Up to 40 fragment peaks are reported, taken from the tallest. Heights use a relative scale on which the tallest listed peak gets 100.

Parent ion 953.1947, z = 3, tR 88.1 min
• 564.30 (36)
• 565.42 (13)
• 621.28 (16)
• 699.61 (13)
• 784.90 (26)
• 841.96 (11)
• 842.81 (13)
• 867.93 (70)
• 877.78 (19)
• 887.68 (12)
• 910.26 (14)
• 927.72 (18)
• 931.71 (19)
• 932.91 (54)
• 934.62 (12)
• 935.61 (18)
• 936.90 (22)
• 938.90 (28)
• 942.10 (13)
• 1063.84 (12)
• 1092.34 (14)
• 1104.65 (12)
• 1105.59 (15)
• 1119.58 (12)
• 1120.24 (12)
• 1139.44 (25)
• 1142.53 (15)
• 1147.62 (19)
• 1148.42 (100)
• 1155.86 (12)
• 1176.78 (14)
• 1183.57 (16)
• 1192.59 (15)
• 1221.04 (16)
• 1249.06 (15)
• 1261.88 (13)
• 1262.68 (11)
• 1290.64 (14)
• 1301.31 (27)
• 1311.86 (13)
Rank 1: VHVIDPPK[Carbamidomethyl]IILDGLDADNTVTVIAGSK
Match probability: 15%
Also possible: VHVIDPPKIILD[Carbamidomethyl]GLDADNTVTVIAGSK (confidence 10%); [Carbamidomethyl]-VHVIDPPKIILDGLDADNTVTVIAGSK (confidence 5%); another sequence or form (confidence 70%)
Precursor neutral mass: 2856.562 Da
Assignments under the best match: 1104.65 [y11] | 1290.64 [y13] | 1147.62 [y22 2+] | 1261.88 [y24 2+] | 564.30 [b5] | 699.61 [b12 2+] | 784.90 [b14 2+] | 841.96 [b15 2+] | 877.78 [b16 2+] | 1092.34 [b20 2+] | 1142.53 [b21 2+] | 1192.59 [b22 2+] | 1249.06 [b23 2+] | 565.42 [b5 isotope]

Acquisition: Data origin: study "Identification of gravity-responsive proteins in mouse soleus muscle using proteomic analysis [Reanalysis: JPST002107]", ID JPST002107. Biological source: Mus musculus. The sample: strain: C57BL/6J; material: soleus muscle; treatment: hindlimb unloading. Digestion enzyme: trypsin. Spectra were acquired on LTQ Orbitrap Elite. The fragment scans are low resolution (about ±0.5 m/z).